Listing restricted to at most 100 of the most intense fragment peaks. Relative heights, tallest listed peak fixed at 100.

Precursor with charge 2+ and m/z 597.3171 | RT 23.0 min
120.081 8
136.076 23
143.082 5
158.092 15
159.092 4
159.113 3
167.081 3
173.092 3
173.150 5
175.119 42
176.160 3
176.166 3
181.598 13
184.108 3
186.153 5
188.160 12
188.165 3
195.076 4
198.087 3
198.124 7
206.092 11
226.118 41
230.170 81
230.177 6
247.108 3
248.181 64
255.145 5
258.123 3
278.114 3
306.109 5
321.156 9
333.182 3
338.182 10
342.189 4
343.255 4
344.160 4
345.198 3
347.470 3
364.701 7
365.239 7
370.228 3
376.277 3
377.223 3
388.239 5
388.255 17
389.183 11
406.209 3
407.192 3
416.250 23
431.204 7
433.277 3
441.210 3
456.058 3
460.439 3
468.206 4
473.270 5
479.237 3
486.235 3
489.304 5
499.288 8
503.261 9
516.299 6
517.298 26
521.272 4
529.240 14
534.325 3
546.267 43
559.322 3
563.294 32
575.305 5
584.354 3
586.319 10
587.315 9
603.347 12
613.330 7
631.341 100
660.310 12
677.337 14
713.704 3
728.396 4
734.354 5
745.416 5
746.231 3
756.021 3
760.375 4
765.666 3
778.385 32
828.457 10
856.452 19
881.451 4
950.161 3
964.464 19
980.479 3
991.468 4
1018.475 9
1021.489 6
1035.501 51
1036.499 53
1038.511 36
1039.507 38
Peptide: [TMT6plex]-WTNPQYR
How sure: 99%
Modified residues: a TMT 6/10/11-plex tag on the N-terminus
Formula: C52[13C]4H81N14[15N]O14
Calculated mass: 1192.6192 Da
Matched intensity: 48%
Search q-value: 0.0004
Order not shown by the fragments: none
Labelled peaks:
ion	m/z
y1	175.119
y2	338.182
y4	563.294
y5	677.337
y6	778.385
b1	416.250
b2	517.298
b3	631.341
b4	728.396
b5	856.452
y1-17	158.092
y2-17	321.156
y4-17	546.267
y5-17	660.310
y6-18	760.375
b2-18	499.288
b3-18	613.330
a1	388.255
a2	489.304
a3	603.347
a5	828.457
int PQY	389.183
int TNPQ	441.210
imm. Y	136.076
imm. W	159.092
intact tag	230.170

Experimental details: The sample material stems from Rattus norvegicus. The proteins underwent trypsin digestion. Fragmentation was carried out by HCD, with Orbitrap Fusion as the instrument.